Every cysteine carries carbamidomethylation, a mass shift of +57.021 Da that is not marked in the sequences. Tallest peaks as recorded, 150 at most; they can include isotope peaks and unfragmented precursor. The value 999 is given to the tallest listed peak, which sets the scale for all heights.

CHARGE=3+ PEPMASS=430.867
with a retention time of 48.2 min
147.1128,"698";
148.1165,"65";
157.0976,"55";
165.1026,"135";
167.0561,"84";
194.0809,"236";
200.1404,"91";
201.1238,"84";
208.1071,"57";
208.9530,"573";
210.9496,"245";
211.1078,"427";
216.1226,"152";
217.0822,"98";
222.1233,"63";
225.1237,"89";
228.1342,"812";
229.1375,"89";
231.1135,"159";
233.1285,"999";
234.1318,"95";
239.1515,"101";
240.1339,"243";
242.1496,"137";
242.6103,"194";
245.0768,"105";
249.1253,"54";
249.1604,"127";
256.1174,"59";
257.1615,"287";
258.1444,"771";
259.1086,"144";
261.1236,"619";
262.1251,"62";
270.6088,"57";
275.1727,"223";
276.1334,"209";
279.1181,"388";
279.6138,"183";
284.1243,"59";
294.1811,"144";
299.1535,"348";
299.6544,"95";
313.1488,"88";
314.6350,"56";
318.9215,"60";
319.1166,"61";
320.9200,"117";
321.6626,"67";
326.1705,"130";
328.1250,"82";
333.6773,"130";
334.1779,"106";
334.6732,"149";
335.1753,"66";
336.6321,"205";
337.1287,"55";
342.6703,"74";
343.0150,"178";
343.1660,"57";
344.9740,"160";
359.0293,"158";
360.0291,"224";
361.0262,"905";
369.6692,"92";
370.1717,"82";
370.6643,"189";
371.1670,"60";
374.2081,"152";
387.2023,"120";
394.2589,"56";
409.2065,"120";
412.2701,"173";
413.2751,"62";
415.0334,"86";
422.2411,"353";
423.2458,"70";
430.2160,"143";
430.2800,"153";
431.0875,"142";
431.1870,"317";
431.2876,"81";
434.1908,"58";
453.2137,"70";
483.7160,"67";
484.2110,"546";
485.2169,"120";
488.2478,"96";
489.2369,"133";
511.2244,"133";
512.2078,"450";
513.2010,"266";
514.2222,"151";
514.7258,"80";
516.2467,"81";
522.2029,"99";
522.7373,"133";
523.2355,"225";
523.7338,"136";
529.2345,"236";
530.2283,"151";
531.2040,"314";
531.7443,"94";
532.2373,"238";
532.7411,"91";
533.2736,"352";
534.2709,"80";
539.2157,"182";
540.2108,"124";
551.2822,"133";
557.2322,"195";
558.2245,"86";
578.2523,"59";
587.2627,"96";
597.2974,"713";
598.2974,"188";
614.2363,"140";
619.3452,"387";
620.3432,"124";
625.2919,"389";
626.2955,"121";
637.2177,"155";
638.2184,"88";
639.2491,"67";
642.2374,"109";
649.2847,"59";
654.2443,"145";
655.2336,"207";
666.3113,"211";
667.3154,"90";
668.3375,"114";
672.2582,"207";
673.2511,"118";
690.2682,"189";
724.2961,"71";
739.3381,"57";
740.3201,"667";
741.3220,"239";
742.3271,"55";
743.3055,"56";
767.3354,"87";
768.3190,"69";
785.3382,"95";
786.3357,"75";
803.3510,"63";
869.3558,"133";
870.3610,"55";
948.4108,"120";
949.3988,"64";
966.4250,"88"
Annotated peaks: y1 at 147.11 | y2 at 275.17 | y3 at 422.24 | y4 at 551.28 | y5 at 690.27 | y6 at 803.35 | y7 at 966.43 | y7(2+) at 483.72 | y8(2+) at 532.24 | b2 at 228.13 | b4 at 488.25 | b6 at 740.32 | b7 at 869.36 | y2-18 at 257.16 | y2-17 at 258.14 | y4-18 at 533.27 | y5-18 at 672.26 | y5-18(2+) at 336.63 | y5-17(2+) at 337.13 | y6-18 at 785.34 | y7-18 at 948.41 | y7-17 at 949.40 | y8-18(2+) at 523.24 | y9-18(2+) at 587.26 | b2-17 at 211.11 | a2 at 200.14 | int(PYL) at 374.21 | int(PYLD[Cation:Al]E) at 642.24 | y1 isotope at 148.12 | b2 isotope at 229.14 | y3 isotope at 423.25 | y8-18(2+) isotope at 523.73 | y8(2+) isotope at 532.74 | b6 isotope at 741.32 | b6 2nd isotope at 742.33 | y6-18 isotope at 786.34 | b7 isotope at 870.36
Top hit: VQPYLDEFQK with an aluminium ion in place of three protons (+23.958 Da) (unlocalised) (fairly high, 90%)
Neutral mass: 1289.579 Da

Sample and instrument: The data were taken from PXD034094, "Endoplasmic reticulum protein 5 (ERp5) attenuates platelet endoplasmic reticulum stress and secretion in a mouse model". Material from Mus musculus was analysed. Sample details: genotype: wild type; material: platelet releasate; treatment: thrombin 0.5 U/ml; time: 5 min; sex: male. Proteins were digested with trypsin. Spectra were acquired by HCD fragmentation; the instrument was Q Exactive HF.